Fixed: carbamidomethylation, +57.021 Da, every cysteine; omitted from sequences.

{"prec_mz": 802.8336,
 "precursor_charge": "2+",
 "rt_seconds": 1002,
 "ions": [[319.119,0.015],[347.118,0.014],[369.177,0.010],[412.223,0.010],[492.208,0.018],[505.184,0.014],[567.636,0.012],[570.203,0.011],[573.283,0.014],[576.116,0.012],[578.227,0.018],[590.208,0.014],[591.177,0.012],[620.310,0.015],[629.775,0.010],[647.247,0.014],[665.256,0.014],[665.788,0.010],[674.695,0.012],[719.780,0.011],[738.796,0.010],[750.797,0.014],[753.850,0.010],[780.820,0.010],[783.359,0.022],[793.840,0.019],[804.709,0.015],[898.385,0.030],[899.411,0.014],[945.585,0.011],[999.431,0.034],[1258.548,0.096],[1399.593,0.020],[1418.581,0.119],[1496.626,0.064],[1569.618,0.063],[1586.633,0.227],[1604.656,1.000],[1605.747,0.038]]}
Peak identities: a2 = 319.119; b2 = 347.118; b4 = 505.184; y11(2+) = 629.775; y6 = 783.359; y7 = 898.385; y8 = 999.431; y11 = 1258.548; y12 = 1418.581; precursor = 1604.656
Match: WCGTTTDYDSDRK, probability 0.99
Mods: only the fixed ones
Elemental formula: C66H97N19O26S
Calculated mass: 1603.6573 Da
Error: -2.9 ppm
Bonds covered: 6 of 12
Observed mass: 1603.653 Da

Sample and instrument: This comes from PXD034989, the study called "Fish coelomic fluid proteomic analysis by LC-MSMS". The proteins were cleaved with trypsin. MS/MS acquired on timsTOF Pro.